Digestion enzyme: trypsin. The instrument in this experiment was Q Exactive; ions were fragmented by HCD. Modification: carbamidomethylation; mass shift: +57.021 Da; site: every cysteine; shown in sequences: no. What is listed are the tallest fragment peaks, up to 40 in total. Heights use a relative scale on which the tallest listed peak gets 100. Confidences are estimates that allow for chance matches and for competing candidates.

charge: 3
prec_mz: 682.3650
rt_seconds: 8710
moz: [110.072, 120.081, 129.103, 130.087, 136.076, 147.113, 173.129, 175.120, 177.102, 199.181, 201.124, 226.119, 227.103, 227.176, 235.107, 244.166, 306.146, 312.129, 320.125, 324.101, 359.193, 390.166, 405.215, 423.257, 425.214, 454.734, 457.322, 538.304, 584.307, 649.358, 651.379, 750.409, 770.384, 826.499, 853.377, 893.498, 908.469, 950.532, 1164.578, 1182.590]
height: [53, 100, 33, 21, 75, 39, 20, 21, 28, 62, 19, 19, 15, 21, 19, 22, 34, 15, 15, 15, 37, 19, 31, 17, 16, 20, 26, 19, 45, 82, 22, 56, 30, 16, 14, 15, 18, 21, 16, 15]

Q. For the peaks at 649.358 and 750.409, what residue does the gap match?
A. Here the gap is 101.051, a match for threonine (T) with its residue mass of 101.048.

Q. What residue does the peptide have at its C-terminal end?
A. Lysine [K].

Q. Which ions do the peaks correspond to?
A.
y1 +K	147.11
y3 +YL	423.26
y5 +PE	649.36
y6 +T	750.41
y8 +SL	950.53
b2 +IL	227.18
b5 +SSH	538.30
b6 +L	651.38
b8 +LE	893.50
b11 +SDS	1182.59
y1-H2O	129.10
y1-NH3	130.09
b11-H2O	1164.58
a2	199.18
int. LS-CO	173.13
int. LS	201.12
int. PE	227.10
int. SSH	312.13
int. PEY	390.17
int. LSSH	425.21
H immonium	110.07
Y immonium	136.08

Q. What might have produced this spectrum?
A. ILSSHLLESDSLTPEYLK - confident, 99%

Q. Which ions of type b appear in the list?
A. b2, b5, b6, b8 and b11.

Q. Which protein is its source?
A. Circadian locomoter output cycles protein kaput (CLOCK, Q8QGQ6, Gallus gallus), residues 169 to 186.

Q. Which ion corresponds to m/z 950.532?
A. m/z 950.532 is labelled y8, which refers to the last 8 residues (SLTPEYLK), charge 1+.